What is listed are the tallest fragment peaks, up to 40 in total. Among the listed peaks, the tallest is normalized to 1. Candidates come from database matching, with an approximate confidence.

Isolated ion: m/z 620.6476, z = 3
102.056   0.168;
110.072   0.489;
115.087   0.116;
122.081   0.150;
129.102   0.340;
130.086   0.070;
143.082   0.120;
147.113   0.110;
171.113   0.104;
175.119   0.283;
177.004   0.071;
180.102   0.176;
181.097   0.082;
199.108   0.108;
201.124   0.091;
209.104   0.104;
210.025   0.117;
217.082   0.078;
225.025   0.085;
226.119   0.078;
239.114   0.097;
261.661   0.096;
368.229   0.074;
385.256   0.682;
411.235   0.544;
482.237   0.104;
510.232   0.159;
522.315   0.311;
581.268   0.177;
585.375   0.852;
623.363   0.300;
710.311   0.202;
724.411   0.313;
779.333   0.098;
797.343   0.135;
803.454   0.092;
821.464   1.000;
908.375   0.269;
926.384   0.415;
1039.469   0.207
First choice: AATEHAESELPTTHPIR - 0.99
PTMs: none
Formula: C79H126N24O28
Calculated mass: 1858.9173 Da
Matched intensity: 77%
Backbone bonds with an ion: 12 of 16
Peak assignments: 175.119 y1+; 385.256 y3+; 522.315 y4+; 261.661 y4++; 623.363 y5+; 724.411 y6+; 821.464 y7+; 411.235 y7++; 143.082 b2+; 510.232 b5+; 581.268 b6+; 710.311 b7+; 797.343 b8+; 926.384 b9+; 1039.469 b10+; 368.229 y3-NH3+; 803.454 y7-H2O+; 226.119 b3-H2O+; 779.333 b8-H2O+; 908.375 b9-H2O+; 115.087 a2+; 482.237 a5+; 171.113 internal PT-CO; 181.097 internal PT-H2O; 199.108 internal PT; 209.104 internal HA; 217.082 internal ES; 239.114 internal TH; 102.056 imm. E; 110.072 imm. H

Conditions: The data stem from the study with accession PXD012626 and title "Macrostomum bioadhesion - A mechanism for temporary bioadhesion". The biological material was derived from Macrostomum lignano. Experimental condition: strain: DV1. Proteins were cut into peptides with trypsin. The mass spectrometer used was Q Exactive, with HCD as the fragmentation method.